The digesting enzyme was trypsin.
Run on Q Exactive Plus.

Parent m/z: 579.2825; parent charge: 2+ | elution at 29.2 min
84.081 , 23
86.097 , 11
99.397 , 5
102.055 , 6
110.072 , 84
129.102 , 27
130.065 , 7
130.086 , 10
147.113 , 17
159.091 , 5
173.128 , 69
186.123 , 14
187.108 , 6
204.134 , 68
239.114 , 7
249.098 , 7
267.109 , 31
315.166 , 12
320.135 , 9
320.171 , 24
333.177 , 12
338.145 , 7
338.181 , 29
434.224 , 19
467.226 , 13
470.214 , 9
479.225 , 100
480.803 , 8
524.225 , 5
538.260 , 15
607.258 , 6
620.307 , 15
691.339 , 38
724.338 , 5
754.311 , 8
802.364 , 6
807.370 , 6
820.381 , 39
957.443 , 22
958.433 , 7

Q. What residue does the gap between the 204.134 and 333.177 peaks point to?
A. That is a gap of 129.043, so it matches glutamate (E) (residue mass 129.043).

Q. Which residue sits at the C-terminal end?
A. K (lysine).

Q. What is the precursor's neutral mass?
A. (m/z − 1.00728) × 2 = 1156.550 Da.

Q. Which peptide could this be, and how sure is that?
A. SIHEAWTEGK - secure

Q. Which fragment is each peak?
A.
  479.225 y8(2+)
  110.072 immonium H
  173.128 a2
  204.134 y2
  820.381 y7
  691.339 y6
  267.109 internal HE
  338.181 b3
  129.102 y1-H2O
  320.171 b3-H2O
  84.081 immonium K-NH3
  957.443 y8
  434.224 y4
  147.113 y1
  538.260 b5
  620.307 y5
  186.123 y2-H2O
  467.226 b4
  333.177 y3
  315.166 y3-H2O
  86.097 immonium L/I
  130.086 y1-NH3
  320.135 internal HEA-H2O
  249.098 internal HE-H2O
  239.114 internal HE-CO
  338.145 internal HEA
  187.108 y2-NH3
  102.055 immonium E
  807.370 b7-H2O
  159.091 immonium W
  524.225 internal HEAW
  724.338 b6

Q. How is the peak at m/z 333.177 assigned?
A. Identity of m/z 333.177: y3 - the last 3 residues (EGK), charge 1+.

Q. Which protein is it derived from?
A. Uncharacterized protein LOC734930 isoform X1 (actn4.L, A0A8J1LGD2), residues 411 to 420; the same sequence is also encoded elsewhere (other genes: 1).